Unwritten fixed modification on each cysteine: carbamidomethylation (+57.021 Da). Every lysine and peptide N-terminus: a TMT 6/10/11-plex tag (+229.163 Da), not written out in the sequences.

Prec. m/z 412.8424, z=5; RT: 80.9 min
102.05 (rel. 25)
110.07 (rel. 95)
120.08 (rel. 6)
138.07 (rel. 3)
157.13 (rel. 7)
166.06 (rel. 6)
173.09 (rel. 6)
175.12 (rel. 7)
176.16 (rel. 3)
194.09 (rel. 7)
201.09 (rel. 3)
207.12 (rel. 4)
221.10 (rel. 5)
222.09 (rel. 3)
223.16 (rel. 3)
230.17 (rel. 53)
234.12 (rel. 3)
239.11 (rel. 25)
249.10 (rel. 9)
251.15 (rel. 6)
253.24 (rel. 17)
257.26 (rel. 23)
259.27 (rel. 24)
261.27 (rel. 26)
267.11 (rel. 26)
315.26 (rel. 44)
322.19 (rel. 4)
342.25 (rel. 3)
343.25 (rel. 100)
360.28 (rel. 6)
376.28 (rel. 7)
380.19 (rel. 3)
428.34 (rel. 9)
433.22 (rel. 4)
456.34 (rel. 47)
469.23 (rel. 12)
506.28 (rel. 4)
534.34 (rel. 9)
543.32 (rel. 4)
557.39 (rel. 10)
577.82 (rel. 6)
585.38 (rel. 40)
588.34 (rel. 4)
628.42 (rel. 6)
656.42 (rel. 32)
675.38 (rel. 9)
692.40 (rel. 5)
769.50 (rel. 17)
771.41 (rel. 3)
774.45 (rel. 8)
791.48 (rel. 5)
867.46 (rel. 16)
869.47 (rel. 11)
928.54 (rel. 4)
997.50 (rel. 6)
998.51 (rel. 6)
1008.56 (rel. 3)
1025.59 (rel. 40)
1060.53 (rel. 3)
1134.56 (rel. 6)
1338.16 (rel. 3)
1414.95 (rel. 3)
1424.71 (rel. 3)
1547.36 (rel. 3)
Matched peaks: 102.05 (Imm-E), 110.07 (Imm-H), 173.09 (int EA-CO), 175.12 (y1), 201.09 (int EA), 223.16 (int IH-CO), 230.17 (cleaved tag), 239.11 (int HE-CO), 249.10 (int HE-H2O), 251.15 (int IH), 267.11 (int HE), 315.26 (a1), 322.19 (int AIH), 343.25 (b1), 380.19 (int IHE), 428.34 (a2), 456.34 (b2), 557.39 (a3), 577.82 (y7^2+), 585.38 (b3), 628.42 (a4), 656.42 (b4), 675.38 (y3-NH3), 692.40 (y3), 769.50 (b5), 774.45 (y4-NH3), 791.48 (y4), 928.54 (y5), 1008.56 (y6-NH3), 1025.59 (y6)
Leading candidate: LIEAIHEPHVCKR
Estimated confidence: secure
Precursor mass error: -0.5 ppm | Share of listed intensity explained: 72% | Backbone bonds with an ion: 11 of 12 | Observed mass: 2059.176 Da

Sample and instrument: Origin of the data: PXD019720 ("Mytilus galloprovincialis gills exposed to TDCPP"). The origin of the sample is Mytilus galloprovincialis. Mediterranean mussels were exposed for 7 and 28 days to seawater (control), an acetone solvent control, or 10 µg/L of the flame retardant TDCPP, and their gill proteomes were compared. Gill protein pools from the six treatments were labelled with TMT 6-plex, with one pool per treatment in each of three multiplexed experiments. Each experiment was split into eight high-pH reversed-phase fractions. Sample conditions: run type: fraction series; material: gills; mixed conditions: control, solvent control (acetone) and TDCPP 10 µg/L at 7 and 28 days; extract: high pH reversed-phase peptide fraction; fraction: fraction 5. Protein digestion was performed with trypsin. Spectra were acquired on LTQ Orbitrap Elite.